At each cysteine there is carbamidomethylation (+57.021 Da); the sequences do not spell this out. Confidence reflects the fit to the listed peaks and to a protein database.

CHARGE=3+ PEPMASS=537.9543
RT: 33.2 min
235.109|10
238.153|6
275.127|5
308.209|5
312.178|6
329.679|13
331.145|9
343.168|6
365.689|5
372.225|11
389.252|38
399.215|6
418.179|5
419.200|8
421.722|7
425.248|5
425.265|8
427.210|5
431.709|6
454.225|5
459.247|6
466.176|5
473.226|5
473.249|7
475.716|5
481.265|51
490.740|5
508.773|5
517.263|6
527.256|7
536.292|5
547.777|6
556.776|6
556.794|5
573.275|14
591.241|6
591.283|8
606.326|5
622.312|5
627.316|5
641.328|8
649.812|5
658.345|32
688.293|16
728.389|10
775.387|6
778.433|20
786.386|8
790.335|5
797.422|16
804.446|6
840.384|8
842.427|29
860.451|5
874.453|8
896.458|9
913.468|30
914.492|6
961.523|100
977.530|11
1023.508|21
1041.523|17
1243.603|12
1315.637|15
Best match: LAIAMAQAGGM[Oxidation]GVLHR
Confidence: very strong
Mods: oxidation on M11 | Elemental formula: C68H118N22O19S2 | Precursor error: +1.6 ppm | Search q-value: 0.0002 | Organism: Caulobacter vibrioides | Precursor neutral mass: 1610.841 Da | Residues whose order the peaks leave open: L1-A4, M11-V13, H15-R16
Assignments: 312.178: y2, 421.722: y8(2+), 425.265: y3, 556.794: y11(2+), 622.312: y12(2+), 728.389: y6, 778.433: y8-64, 842.427: y8, 896.458: y9-17, 913.468: y9, 977.530: y10-64, 1041.523: y10, 1243.603: y12

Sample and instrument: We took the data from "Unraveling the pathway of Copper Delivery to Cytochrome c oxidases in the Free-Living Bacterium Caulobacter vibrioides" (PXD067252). Species of origin: Caulobacter vibrioides NA1000. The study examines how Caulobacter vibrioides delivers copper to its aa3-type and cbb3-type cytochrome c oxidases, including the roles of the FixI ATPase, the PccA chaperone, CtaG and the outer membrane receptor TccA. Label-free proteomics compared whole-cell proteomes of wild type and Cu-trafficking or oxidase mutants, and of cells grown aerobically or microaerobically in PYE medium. Recorded for this sample: strain: NA1000; material: whole cells. Protease: trypsin. The instrument used was timsTOF Pro.